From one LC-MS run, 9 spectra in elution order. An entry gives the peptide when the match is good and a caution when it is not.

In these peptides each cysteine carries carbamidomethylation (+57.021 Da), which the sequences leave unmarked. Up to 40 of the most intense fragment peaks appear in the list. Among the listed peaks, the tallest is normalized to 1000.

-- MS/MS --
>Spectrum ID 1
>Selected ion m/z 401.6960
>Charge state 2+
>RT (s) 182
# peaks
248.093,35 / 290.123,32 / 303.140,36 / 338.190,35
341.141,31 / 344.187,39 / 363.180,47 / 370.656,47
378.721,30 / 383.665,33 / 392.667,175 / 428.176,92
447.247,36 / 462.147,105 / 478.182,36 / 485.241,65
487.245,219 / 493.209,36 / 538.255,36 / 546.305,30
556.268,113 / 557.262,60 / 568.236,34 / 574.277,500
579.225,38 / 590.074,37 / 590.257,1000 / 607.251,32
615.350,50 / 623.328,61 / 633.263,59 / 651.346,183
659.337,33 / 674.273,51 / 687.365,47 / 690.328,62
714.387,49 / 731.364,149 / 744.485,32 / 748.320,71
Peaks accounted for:
mz,ion
487.25,y4
574.28,y5
687.37,y6
344.19,y6(2+)
556.27,y5-H2O
557.26,y5-NH3
428.18,int SPNE
Possible peptides:
* DLSPNEK, about even, 55%

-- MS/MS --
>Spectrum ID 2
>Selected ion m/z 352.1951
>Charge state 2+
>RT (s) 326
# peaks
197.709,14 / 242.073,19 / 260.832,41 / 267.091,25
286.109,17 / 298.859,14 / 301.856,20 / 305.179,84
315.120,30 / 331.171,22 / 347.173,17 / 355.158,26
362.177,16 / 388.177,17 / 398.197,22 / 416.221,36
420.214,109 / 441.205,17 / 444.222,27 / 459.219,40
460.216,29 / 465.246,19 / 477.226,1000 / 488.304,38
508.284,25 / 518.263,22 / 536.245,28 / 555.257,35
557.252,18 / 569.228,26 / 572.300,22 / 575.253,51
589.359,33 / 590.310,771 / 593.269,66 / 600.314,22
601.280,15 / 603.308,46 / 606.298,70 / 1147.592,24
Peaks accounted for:
mz,ion
305.18,y3
420.21,y4
477.23,y5
590.31,y6
459.22,y5-H2O
572.30,y6-H2O
Possible peptides:
* LIGDSAK, more likely than not, 70%

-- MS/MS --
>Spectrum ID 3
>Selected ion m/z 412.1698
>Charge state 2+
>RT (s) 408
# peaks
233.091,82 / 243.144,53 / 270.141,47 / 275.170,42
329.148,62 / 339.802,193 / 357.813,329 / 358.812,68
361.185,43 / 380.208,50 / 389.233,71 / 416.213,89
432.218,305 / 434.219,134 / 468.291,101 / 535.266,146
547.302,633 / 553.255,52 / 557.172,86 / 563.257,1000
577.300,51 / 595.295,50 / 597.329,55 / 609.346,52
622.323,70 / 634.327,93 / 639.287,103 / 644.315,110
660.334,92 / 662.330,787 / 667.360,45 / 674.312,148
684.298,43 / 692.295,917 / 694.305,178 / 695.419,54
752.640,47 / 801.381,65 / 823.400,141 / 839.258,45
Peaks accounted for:
mz,ion
361.19,y3
432.22,y4
563.26,y5
692.30,y6
233.09,a2
Possible peptides:
* MEMAADR, more likely than not, 75%

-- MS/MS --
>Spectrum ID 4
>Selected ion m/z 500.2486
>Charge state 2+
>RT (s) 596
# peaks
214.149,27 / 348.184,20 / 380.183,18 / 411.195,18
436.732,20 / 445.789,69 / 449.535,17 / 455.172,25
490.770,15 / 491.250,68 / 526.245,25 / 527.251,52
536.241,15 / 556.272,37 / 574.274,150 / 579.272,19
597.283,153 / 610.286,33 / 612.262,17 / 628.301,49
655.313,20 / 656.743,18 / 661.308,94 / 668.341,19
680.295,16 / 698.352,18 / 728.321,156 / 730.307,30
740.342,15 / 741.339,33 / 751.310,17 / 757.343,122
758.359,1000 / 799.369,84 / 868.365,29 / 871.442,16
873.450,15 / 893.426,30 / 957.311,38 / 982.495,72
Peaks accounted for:
mz,ion
348.18,y3
574.27,y5
661.31,y6
758.36,y7
871.44,y8
556.27,y5-H2O
740.34,y7-H2O
741.34,y7-NH3
491.25,p-H2O(2+)
Possible peptides:
* QLPSPESNK, highly likely, 90%

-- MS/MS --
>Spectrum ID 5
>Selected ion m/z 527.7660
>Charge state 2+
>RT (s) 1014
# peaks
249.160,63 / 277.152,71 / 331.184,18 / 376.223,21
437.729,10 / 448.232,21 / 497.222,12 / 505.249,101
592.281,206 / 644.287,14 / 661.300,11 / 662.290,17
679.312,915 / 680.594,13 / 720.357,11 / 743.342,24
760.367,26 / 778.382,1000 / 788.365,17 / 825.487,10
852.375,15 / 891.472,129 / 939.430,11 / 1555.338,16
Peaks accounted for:
mz,ion
448.23,y3
505.25,y4
592.28,y5
679.31,y6
778.38,y7
891.47,y8
277.15,b2
376.22,b3
661.30,y6-H2O
662.29,y6-NH3
760.37,y7-H2O
437.73,y8-NH3(2+)
249.16,a2
Possible peptides:
* YLVSSGCIR, highly likely, 90%

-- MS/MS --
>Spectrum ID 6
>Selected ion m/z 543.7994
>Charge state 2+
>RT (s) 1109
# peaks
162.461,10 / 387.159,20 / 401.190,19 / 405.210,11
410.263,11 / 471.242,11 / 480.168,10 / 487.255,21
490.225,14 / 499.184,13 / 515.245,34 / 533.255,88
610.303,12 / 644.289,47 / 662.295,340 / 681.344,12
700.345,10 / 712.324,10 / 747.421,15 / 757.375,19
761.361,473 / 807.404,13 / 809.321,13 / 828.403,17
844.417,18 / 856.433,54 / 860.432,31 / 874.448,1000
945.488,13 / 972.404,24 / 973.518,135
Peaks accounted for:
mz,ion
533.26,y4
662.30,y5
761.36,y6
874.45,y7
973.52,y8
487.26,y8(2+)
515.25,y4-H2O
644.29,y5-H2O
856.43,y7-H2O
471.24,int LVEE
Possible peptides:
* LVLVEEQEK, almost certain, 98%

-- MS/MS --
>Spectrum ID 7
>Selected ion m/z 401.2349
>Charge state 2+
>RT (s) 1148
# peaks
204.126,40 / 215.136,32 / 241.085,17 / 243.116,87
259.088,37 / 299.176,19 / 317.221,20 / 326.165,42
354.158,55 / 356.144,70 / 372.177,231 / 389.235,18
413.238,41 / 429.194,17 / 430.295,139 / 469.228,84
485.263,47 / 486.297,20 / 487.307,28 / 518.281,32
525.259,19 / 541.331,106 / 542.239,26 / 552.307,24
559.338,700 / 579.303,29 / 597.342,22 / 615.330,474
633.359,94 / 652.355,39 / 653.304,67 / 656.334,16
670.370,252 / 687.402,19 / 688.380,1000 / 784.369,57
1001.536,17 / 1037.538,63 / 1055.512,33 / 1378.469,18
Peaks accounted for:
mz,ion
317.22,y3
430.30,y4
559.34,y5
688.38,y6
372.18,b3
485.26,b4
541.33,y5-H2O
670.37,y6-H2O
215.14,a2
413.24,int EIGI
429.19,int EEIG
Possible peptides:
* LEEIGIK, about even, 40%
* LEELGLK, about even, 40%
The I/L forms fit the peaks equally well.

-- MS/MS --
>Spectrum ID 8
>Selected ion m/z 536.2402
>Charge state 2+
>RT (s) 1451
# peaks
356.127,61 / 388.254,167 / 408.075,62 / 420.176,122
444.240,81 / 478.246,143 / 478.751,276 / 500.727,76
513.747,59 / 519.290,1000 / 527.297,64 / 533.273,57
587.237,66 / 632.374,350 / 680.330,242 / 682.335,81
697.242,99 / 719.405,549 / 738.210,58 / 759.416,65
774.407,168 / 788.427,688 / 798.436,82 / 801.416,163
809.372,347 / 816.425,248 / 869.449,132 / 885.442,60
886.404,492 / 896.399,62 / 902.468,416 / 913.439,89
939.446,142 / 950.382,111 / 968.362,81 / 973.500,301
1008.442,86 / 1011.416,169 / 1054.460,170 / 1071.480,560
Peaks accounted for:
mz,ion
680.33,y6
809.37,y7
1071.48,p
Possible peptides:
* DFEAAESFR, about even, 45%

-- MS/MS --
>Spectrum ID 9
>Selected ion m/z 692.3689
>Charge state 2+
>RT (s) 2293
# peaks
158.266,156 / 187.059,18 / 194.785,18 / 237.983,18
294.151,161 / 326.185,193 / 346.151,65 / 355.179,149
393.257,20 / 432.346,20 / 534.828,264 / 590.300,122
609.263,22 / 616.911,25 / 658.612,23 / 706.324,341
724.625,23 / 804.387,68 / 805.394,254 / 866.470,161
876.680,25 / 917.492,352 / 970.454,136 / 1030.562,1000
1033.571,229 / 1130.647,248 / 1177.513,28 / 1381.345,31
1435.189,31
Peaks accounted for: none made
Possible peptides: unidentified

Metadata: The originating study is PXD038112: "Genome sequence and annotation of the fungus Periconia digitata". organism=Periconia digitata. Sample details: strain: Y3 (CNCM I-4278); material: mycelium. Enzyme used for proteolysis: trypsin. The spectra were recorded on timsTOF Pro.